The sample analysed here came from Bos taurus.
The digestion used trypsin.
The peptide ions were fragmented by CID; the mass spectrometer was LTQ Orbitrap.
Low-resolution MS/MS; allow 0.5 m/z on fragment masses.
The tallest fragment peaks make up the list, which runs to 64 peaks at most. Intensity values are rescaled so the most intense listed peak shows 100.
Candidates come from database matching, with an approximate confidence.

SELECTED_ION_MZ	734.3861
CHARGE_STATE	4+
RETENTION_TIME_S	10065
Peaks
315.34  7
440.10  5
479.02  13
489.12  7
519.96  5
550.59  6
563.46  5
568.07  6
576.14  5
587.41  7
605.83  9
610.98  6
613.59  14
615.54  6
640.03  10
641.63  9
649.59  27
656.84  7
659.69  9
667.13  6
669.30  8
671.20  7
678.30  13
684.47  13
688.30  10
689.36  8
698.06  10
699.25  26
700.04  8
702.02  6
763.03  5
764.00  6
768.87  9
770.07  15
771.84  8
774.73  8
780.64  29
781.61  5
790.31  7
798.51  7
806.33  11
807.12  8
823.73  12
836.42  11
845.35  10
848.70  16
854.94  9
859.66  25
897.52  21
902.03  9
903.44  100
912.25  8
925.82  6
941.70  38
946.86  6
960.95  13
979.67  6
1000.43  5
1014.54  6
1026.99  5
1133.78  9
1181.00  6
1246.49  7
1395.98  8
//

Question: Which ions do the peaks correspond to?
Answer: 489.12: y4+ | 519.96: y9++ | 563.46: y10++ +S | 649.59: y12++ +AT | 699.25: y13++ +V | 780.64: y14++ +Y | 845.35: y15++ +E | 806.33: y22+++ | 859.66: y23+++ +C[Carbamidomethyl] | 903.44: y24+++ +M | 576.14: b5+ | 790.31: b7+ +LT | 1133.78: b10+ +TKN | 1246.49: b11+ +L | 688.30: b12++ +E | 770.07: b13++ +Y | 854.94: b15++ +VA | 671.20: b6-H2O+

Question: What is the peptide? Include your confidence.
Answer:
* INMC[Carbamidomethyl]GLTTKNLEYVATSIHEAVTKIQ [firm]

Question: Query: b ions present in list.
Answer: b5, b7, b10, b11, b12, b13 and b15.

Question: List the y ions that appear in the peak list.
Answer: y4, y9, y10, y12, y13, y14, y15, y22, y23 and y24.

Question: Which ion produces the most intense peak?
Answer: The m/z 903.44 peak is y24+++, meaning the last 24 residues (MCGLTTKNLEYVATSIHEAVTKIQ), charge 3+.

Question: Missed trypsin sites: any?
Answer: Yes, 2; the enzyme did not cut after K9 and K24.